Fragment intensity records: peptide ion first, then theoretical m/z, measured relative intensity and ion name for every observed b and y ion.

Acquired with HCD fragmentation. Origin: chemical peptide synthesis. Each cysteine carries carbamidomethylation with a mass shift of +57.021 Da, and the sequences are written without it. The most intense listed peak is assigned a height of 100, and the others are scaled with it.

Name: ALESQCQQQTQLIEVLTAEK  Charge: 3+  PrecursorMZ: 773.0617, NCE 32
BEGIN PEAKS
147.113 ... 54 "y1"
185.128 ... 65 "b2"
276.155 ... 26 "y2"
314.171 ... 23 "b3"
347.193 ... 17 "y3"
401.203 ... 27 "b4"
448.240 ... 56 "y4"
529.262 ... 14 "b5"
561.324 ... 46 "y5"
660.393 ... 39 "y6"
689.292 ... 11 "b6"
789.435 ... 100 "y7"
817.351 ... 18 "b7"
902.519 ... 64 "y8"
945.409 ... 14 "b8"
1015.603 ... 45 "y9"
1073.468 ... 23 "b9"
1143.662 ... 11 "y10"
1174.516 ... 15 "b10"
1244.710 ... 5 "y11"
1302.574 ... 7 "b11"
1372.768 ... 6 "y12"
1500.827 ... 1 "y13"
END PEAKS

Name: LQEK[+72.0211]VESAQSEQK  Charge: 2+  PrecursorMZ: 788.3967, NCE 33
BEGIN PEAKS
147.113 ... 25 "y1"
242.150 ... 73 "b2"
275.171 ... 17 "y2"
371.193 ... 28 "b3"
404.214 ... 8 "y3"
491.246 ... 50 "y4"
571.309 ... 19 "b4"
619.305 ... 22 "y5"
670.377 ... 5 "b5"
690.342 ... 27 "y6"
777.374 ... 61 "y7"
799.420 ... 4 "b6"
906.416 ... 88 "y8"
1005.485 ... 100 "y9"
1205.601 ... 45 "y10"
1334.643 ... 68 "y11"
END PEAKS

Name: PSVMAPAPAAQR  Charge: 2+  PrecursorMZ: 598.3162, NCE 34
BEGIN PEAKS
175.119 ... 10 "y1"
185.092 ... 22 "b2"
284.160 ... 24 "b3"
355.701 ... 4 "y7(2+)"
415.201 ... 8 "b4"
486.238 ... 4 "b5"
542.305 ... 13 "y5"
710.394 ... 100 "y7"
781.432 ... 36 "y8"
912.472 ... 36 "y9"
1011.540 ... 10 "y10"
1098.572 ... 11 "y11"
END PEAKS